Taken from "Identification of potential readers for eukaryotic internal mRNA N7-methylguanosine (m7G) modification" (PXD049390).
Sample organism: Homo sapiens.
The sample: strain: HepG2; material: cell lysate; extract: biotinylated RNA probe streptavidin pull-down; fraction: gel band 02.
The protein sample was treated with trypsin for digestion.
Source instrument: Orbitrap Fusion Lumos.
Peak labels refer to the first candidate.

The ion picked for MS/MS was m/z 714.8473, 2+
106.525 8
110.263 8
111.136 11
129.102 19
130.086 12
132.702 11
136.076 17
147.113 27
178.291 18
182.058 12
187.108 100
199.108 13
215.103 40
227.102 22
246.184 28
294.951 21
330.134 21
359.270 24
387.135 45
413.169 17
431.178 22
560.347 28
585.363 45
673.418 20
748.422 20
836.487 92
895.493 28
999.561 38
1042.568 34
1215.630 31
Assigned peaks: 147.113 (y1 +K), 246.184 (y2 +V), 359.270 (y3 +L), 585.363 (y5 +PE), 748.422 (y6 +Y), 895.493 (y7 +F), 1042.568 (y8 +F), 387.135 (b3 +C[+57.0215]PE), 129.102 (y1-H2O), 130.086 (y1-NH3), 136.076 (Y immonium)
Putative peptide: C[+57.0215]PEFFYPELVK
P(correct): 0.99
Not ruled out: none found
Modified residues: carbamidomethylation on C1 | Calculated mass: 1427.6795 Da | Matched intensity: 36% | Backbone bonds with an ion: 7 of 10 | Organism: Homo sapiens | Precursor neutral mass: 1427.680 Da | Residues whose order the peaks leave open: C1-E3, P7-E8